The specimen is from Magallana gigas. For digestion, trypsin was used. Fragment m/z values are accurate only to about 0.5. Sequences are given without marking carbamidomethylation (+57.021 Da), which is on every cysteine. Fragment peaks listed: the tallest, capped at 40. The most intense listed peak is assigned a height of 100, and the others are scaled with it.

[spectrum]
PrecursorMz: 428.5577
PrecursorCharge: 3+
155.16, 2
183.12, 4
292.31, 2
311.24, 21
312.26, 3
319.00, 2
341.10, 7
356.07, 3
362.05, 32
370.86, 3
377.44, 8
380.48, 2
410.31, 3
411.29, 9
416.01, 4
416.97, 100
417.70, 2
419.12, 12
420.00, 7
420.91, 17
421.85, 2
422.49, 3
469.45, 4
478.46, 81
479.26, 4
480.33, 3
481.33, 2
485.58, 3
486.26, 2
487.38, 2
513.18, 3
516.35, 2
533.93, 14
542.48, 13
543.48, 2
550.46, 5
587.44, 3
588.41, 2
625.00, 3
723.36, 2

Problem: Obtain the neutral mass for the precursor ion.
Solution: Multiplying (m/z − 1.00728) by 3 gives a neutral mass of 1282.651 Da.

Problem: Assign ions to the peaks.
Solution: b2-H2O = 183.12, b3-H2O = 311.24, y10^3+ = 362.05, y7^2+ = 377.44, y8^2+ = 420.91, y9^2+ = 478.46, b5-H2O = 513.18, y10^2+ = 542.48

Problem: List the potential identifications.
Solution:
* EAQDSGLVSLHK: 99%